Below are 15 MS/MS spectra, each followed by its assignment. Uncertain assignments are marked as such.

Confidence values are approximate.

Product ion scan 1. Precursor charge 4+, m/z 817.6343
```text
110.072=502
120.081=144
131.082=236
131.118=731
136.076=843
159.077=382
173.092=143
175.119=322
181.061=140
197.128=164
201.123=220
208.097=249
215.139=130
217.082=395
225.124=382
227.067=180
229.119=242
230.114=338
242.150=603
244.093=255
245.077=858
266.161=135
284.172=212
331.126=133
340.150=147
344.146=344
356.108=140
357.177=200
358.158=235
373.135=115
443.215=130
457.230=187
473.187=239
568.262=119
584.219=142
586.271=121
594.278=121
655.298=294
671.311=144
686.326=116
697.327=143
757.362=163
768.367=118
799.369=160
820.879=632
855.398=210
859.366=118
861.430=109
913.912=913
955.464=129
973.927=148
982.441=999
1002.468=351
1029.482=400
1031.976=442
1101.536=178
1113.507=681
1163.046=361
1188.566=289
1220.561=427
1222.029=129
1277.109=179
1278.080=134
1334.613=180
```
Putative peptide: not identified

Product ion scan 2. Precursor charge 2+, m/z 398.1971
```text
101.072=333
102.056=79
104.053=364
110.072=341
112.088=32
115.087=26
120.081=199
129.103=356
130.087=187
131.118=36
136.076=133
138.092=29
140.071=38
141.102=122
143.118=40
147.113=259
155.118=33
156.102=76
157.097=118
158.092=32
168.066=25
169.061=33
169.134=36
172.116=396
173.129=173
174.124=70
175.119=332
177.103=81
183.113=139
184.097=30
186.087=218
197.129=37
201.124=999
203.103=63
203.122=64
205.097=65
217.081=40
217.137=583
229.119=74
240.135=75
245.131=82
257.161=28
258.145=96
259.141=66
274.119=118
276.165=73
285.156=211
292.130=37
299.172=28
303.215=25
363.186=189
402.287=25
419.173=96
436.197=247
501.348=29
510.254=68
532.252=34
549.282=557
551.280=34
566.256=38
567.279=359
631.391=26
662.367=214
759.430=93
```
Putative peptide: DLGFSEK
Chance of being right: 0.65
Interpreted peaks:
```text
101.072=333 = ?
102.056=79 = E immonium
104.053=364 = ?
110.072=341 = ?
112.088=32 = ?
115.087=26 = ?
120.081=199 = F immonium
129.103=356 = y1-H2O
130.087=187 = y1-NH3
131.118=36 = ?
136.076=133 = ?
138.092=29 = ?
140.071=38 = ?
141.102=122 = ?
143.118=40 = ?
147.113=259 = y1
155.118=33 = ?
156.102=76 = ?
157.097=118 = ?
158.092=32 = ?
168.066=25 = ?
169.061=33 = ?
169.134=36 = ?
172.116=396 = ?
173.129=173 = ?
174.124=70 = ?
175.119=332 = ?
177.103=81 = ?
183.113=139 = ?
184.097=30 = ?
186.087=218 = ?
197.129=37 = ?
201.124=999 = a2
203.103=63 = ?
203.122=64 = ?
205.097=65 = ?
217.081=40 = ?
217.137=583 = ?
229.119=74 = b2
240.135=75 = ?
245.131=82 = ?
257.161=28 = ?
258.145=96 = a3
259.141=66 = ?
274.119=118 = int(GFS-H2O)
276.165=73 = ?
285.156=211 = ?
292.130=37 = int(GFS)
299.172=28 = ?
303.215=25 = ?
363.186=189 = y3
402.287=25 = ?
419.173=96 = ?
436.197=247 = ?
501.348=29 = ?
510.254=68 = y4
532.252=34 = ?
549.282=557 = ?
551.280=34 = ?
566.256=38 = ?
567.279=359 = y5
631.391=26 = ?
662.367=214 = ?
759.430=93 = ?
```

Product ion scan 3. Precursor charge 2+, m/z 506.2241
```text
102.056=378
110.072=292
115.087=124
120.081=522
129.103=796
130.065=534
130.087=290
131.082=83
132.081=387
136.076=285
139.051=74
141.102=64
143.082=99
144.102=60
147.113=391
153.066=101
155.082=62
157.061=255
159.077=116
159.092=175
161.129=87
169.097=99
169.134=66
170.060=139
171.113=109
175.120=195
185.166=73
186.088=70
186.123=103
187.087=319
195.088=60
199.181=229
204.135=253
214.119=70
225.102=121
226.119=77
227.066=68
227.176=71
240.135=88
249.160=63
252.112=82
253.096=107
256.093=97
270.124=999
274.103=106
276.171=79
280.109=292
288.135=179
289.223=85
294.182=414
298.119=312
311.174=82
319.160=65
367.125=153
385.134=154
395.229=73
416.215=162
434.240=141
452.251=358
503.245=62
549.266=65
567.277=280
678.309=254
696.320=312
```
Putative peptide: EWEDGTFK
Chance of being right: 0.99
Modified residues: none | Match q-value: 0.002 | Taxon: Neurospora crassa
Interpreted peaks:
```text
102.056=378 = a1
110.072=292 = ?
115.087=124 = ?
120.081=522 = F immonium
129.103=796 = y1-H2O
130.065=534 = ?
130.087=290 = y1-NH3
131.082=83 = ?
132.081=387 = ?
136.076=285 = ?
139.051=74 = ?
141.102=64 = ?
143.082=99 = ?
144.102=60 = ?
147.113=391 = y1
153.066=101 = ?
155.082=62 = ?
157.061=255 = ?
159.077=116 = ?
159.092=175 = W immonium
161.129=87 = ?
169.097=99 = ?
169.134=66 = ?
170.060=139 = ?
171.113=109 = ?
175.120=195 = ?
185.166=73 = ?
186.088=70 = ?
186.123=103 = ?
187.087=319 = ?
195.088=60 = ?
199.181=229 = ?
204.135=253 = ?
214.119=70 = ?
225.102=121 = ?
226.119=77 = ?
227.066=68 = ?
227.176=71 = ?
240.135=88 = ?
249.160=63 = ?
252.112=82 = ?
253.096=107 = ?
256.093=97 = int(DGT-H2O)
270.124=999 = ?
274.103=106 = int(DGT)
276.171=79 = y2-H2O
280.109=292 = ?
288.135=179 = a2
289.223=85 = ?
294.182=414 = y2
298.119=312 = b2-H2O
311.174=82 = ?
319.160=65 = ?
367.125=153 = ?
385.134=154 = ?
395.229=73 = y3
416.215=162 = ?
434.240=141 = y4-H2O
452.251=358 = y4
503.245=62 = ?
549.266=65 = y5-H2O
567.277=280 = y5
678.309=254 = y6-H2O
696.320=312 = y6
```

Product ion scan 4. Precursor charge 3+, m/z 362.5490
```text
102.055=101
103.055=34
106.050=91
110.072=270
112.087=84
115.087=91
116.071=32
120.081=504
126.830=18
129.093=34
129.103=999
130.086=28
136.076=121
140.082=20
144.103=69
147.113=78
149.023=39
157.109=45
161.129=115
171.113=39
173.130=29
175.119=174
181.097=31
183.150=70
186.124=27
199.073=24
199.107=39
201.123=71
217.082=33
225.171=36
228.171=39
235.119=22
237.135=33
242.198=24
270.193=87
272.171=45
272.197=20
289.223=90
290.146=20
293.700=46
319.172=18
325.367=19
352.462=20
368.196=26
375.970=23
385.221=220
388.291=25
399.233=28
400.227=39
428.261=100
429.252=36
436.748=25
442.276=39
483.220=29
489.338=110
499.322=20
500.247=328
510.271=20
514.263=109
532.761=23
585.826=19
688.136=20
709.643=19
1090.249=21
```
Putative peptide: unknown

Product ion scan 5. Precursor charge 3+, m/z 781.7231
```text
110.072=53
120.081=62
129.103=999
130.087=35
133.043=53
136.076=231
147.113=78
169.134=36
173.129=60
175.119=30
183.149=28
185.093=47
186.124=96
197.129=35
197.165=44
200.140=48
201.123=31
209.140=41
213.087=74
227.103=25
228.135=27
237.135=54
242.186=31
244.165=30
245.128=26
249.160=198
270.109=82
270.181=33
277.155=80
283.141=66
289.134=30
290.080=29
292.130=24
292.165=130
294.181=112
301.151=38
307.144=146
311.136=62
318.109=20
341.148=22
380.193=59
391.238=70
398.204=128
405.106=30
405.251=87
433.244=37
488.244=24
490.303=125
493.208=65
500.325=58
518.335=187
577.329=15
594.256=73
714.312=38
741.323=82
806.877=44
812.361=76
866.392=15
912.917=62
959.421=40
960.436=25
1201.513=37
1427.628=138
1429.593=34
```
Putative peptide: unidentified

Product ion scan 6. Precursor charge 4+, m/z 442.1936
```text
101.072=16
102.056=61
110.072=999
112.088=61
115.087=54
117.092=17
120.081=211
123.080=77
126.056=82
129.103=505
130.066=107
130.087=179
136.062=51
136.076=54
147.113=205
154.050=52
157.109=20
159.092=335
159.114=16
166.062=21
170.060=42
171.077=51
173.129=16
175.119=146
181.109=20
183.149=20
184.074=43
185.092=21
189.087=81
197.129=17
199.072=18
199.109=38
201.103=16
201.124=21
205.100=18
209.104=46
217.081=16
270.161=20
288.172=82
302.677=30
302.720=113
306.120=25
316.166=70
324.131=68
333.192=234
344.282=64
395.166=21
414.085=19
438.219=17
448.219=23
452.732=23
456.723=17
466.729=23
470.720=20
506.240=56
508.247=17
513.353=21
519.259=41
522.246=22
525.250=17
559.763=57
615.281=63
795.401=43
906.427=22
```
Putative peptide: not identified

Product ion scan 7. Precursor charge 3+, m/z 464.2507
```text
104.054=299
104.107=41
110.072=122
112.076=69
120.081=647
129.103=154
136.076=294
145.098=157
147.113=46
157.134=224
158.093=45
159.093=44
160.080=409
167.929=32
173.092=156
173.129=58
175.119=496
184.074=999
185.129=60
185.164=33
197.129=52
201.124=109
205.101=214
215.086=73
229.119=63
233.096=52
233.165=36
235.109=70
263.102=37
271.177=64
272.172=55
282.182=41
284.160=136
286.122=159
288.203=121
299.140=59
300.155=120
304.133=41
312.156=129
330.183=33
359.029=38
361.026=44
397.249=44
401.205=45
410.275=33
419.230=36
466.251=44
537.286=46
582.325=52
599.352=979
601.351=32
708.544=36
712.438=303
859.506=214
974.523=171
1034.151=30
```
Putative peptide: unknown

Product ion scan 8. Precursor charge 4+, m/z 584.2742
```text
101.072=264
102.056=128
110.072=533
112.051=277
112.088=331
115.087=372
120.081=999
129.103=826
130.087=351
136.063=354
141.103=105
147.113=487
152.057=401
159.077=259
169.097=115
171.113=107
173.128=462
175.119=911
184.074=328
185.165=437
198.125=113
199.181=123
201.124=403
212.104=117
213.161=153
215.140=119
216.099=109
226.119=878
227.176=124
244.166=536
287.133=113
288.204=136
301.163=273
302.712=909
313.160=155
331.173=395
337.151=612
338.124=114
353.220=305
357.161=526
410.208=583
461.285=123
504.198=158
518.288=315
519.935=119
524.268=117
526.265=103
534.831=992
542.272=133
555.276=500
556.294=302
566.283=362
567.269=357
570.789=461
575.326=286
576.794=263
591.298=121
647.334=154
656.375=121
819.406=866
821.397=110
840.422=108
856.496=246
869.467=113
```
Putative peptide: unassigned

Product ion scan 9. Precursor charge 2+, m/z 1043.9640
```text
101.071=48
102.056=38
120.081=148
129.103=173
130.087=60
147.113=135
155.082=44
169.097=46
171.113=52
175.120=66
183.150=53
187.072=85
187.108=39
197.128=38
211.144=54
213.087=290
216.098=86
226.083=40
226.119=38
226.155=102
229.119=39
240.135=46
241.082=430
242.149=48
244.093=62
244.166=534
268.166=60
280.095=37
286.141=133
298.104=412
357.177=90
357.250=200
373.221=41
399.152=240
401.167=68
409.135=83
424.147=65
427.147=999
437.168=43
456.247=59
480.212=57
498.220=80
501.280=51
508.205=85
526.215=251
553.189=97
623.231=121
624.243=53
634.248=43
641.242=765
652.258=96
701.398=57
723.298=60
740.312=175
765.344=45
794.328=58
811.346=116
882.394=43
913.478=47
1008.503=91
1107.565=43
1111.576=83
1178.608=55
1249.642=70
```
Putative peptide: none found

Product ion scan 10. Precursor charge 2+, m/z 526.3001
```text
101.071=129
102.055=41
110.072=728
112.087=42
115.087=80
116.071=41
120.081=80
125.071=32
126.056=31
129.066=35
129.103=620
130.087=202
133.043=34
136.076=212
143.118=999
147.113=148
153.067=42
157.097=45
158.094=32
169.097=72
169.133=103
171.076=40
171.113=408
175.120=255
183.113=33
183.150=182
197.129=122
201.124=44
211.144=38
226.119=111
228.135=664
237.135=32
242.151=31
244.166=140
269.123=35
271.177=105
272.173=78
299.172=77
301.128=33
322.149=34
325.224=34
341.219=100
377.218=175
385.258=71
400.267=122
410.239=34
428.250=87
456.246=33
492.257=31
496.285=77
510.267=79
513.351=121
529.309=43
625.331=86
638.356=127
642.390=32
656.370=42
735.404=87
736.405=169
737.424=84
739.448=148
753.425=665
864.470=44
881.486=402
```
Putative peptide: KGHSEKIPR
Chance of being right: 0.60
Interpreted peaks:
```text
101.071=129 = ?
102.055=41 = E immonium
110.072=728 = H immonium
112.087=42 = R-NH3 immonium
115.087=80 = ?
116.071=41 = ?
120.081=80 = ?
125.071=32 = ?
126.056=31 = ?
129.066=35 = ?
129.103=620 = ?
130.087=202 = ?
133.043=34 = ?
136.076=212 = ?
143.118=999 = ?
147.113=148 = ?
153.067=42 = ?
157.097=45 = ?
158.094=32 = y1-NH3
169.097=72 = b2-NH3
169.133=103 = ?
171.076=40 = ?
171.113=408 = ?
175.120=255 = y1
183.113=33 = ?
183.150=182 = ?
197.129=122 = ?
201.124=44 = ?
211.144=38 = ?
226.119=111 = ?
228.135=664 = ?
237.135=32 = ?
242.151=31 = ?
244.166=140 = ?
269.123=35 = ?
271.177=105 = ?
272.173=78 = y2
299.172=77 = ?
301.128=33 = ?
322.149=34 = ?
325.224=34 = ?
341.219=100 = ?
377.218=175 = ?
385.258=71 = y3
400.267=122 = ?
410.239=34 = ?
428.250=87 = ?
456.246=33 = ?
492.257=31 = ?
496.285=77 = ?
510.267=79 = ?
513.351=121 = y4
529.309=43 = ?
625.331=86 = ?
638.356=127 = ?
642.390=32 = y5
656.370=42 = ?
735.404=87 = ?
736.405=169 = ?
737.424=84 = ?
739.448=148 = ?
753.425=665 = ?
864.470=44 = ?
881.486=402 = ?
```

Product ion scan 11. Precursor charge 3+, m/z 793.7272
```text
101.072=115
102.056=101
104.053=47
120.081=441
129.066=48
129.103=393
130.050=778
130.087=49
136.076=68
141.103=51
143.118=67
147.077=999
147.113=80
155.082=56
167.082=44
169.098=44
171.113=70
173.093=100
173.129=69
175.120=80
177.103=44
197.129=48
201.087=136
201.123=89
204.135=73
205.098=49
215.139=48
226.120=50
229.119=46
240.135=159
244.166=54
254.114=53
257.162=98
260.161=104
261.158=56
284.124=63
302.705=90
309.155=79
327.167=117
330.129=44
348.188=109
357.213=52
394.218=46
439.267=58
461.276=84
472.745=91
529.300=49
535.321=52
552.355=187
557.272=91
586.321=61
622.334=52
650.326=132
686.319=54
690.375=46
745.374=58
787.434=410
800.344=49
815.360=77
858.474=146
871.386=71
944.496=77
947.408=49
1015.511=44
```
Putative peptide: no confident match

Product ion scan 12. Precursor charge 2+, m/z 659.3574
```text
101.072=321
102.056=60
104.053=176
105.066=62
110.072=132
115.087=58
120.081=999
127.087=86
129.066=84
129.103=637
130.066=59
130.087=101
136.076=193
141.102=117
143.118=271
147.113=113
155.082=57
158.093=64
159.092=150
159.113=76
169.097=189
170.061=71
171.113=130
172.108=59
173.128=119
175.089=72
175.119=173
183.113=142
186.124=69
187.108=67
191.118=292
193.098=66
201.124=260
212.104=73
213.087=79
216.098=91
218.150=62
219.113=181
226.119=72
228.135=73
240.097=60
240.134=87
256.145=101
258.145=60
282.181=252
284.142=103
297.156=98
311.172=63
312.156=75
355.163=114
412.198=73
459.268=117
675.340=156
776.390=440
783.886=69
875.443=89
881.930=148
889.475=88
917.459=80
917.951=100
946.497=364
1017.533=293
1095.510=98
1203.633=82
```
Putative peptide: AKDANILSC(cam)LGR
Chance of being right: 0.55
Interpreted peaks:
```text
101.072=321 = ?
102.056=60 = ?
104.053=176 = ?
105.066=62 = ?
110.072=132 = ?
115.087=58 = ?
120.081=999 = ?
127.087=86 = ?
129.066=84 = ?
129.103=637 = ?
130.066=59 = ?
130.087=101 = ?
136.076=193 = ?
141.102=117 = ?
143.118=271 = ?
147.113=113 = ?
155.082=57 = ?
158.093=64 = y1-NH3
159.092=150 = ?
159.113=76 = ?
169.097=189 = ?
170.061=71 = ?
171.113=130 = ?
172.108=59 = ?
173.128=119 = ?
175.089=72 = ?
175.119=173 = y1
183.113=142 = b2-NH3
186.124=69 = ?
187.108=67 = ?
191.118=292 = ?
193.098=66 = ?
201.124=260 = ?
212.104=73 = ?
213.087=79 = ?
216.098=91 = ?
218.150=62 = ?
219.113=181 = ?
226.119=72 = ?
228.135=73 = ?
240.097=60 = ?
240.134=87 = ?
256.145=101 = ?
258.145=60 = ?
282.181=252 = ?
284.142=103 = ?
297.156=98 = b3-H2O
311.172=63 = ?
312.156=75 = ?
355.163=114 = ?
412.198=73 = ?
459.268=117 = ?
675.340=156 = ?
776.390=440 = ?
783.886=69 = ?
875.443=89 = ?
881.930=148 = ?
889.475=88 = ?
917.459=80 = ?
917.951=100 = ?
946.497=364 = ?
1017.533=293 = ?
1095.510=98 = ?
1203.633=82 = ?
```

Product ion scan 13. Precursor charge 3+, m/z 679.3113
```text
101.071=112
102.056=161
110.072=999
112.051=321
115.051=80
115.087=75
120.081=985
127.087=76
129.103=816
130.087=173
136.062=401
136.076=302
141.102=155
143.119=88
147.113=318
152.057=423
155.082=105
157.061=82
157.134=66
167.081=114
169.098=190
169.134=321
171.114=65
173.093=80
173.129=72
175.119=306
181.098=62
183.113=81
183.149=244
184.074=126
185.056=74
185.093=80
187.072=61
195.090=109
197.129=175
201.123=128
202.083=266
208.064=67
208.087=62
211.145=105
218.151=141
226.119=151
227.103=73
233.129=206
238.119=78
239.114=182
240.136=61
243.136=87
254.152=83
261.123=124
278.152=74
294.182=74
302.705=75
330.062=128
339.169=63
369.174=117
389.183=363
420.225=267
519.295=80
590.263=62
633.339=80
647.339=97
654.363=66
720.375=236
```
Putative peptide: SNPYQPVGDFLSNVGS(ph)FK
Chance of being right: 0.70
Interpreted peaks:
```text
101.071=112 = Q immonium
102.056=161 = ?
110.072=999 = ?
112.051=321 = ?
115.051=80 = ?
115.087=75 = ?
120.081=985 = F immonium
127.087=76 = ?
129.103=816 = y1-H2O
130.087=173 = y1-NH3
136.062=401 = ?
136.076=302 = Y immonium
141.102=155 = ?
143.119=88 = ?
147.113=318 = y1
152.057=423 = ?
155.082=105 = ?
157.061=82 = ?
157.134=66 = ?
167.081=114 = ?
169.098=190 = ?
169.134=321 = ?
171.114=65 = ?
173.093=80 = ?
173.129=72 = ?
175.119=306 = ?
181.098=62 = ?
183.113=81 = ?
183.149=244 = ?
184.074=126 = b2-H2O
185.056=74 = b2-NH3
185.093=80 = ?
187.072=61 = ?
195.090=109 = ?
197.129=175 = ?
201.123=128 = ?
202.083=266 = b2
208.064=67 = ?
208.087=62 = ?
211.145=105 = ?
218.151=141 = ?
226.119=151 = ?
227.103=73 = ?
233.129=206 = ?
238.119=78 = ?
239.114=182 = ?
240.136=61 = ?
243.136=87 = ?
254.152=83 = int(PVG)
261.123=124 = ?
278.152=74 = ?
294.182=74 = y2
302.705=75 = ?
330.062=128 = ?
339.169=63 = ?
369.174=117 = int(PVGD)
389.183=363 = int(PYQ)
420.225=267 = y4-H3PO4
519.295=80 = y5-H3PO4
590.263=62 = b5
633.339=80 = y6-H3PO4
647.339=97 = ?
654.363=66 = ?
720.375=236 = y7-H3PO4
```

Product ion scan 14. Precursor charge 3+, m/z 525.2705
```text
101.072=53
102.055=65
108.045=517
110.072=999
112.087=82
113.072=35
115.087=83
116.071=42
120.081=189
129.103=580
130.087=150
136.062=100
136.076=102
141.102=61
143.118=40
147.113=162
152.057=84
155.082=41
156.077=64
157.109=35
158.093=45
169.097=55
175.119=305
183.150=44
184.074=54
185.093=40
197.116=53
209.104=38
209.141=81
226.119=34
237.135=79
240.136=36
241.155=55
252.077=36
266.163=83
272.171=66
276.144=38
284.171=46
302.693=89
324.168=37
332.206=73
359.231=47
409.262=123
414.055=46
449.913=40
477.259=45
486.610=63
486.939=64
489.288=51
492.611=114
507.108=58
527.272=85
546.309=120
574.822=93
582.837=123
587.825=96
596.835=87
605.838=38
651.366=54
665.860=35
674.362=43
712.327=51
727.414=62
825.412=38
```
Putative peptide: unknown

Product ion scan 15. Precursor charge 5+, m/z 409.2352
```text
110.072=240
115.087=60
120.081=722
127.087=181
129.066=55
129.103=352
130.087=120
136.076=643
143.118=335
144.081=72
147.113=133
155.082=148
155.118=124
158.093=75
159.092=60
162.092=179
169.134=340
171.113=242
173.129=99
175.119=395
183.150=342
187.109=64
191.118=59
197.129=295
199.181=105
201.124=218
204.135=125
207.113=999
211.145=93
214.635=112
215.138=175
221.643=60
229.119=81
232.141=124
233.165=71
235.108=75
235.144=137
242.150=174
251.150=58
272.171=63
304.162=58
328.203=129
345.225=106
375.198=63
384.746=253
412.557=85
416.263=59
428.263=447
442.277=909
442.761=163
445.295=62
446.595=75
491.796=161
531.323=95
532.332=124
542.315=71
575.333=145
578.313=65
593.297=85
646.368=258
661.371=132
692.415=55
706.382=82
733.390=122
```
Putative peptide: no peptide assigned

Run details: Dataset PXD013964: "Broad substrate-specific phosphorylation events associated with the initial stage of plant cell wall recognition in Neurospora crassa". Taxon: Neurospora crassa. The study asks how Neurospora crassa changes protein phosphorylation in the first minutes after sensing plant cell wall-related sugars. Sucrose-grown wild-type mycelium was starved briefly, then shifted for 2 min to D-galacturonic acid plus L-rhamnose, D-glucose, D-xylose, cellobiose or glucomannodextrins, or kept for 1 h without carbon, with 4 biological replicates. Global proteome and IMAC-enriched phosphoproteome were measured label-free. Peptides were produced with trypsin as the protease. Acquisition was done on Q Exactive.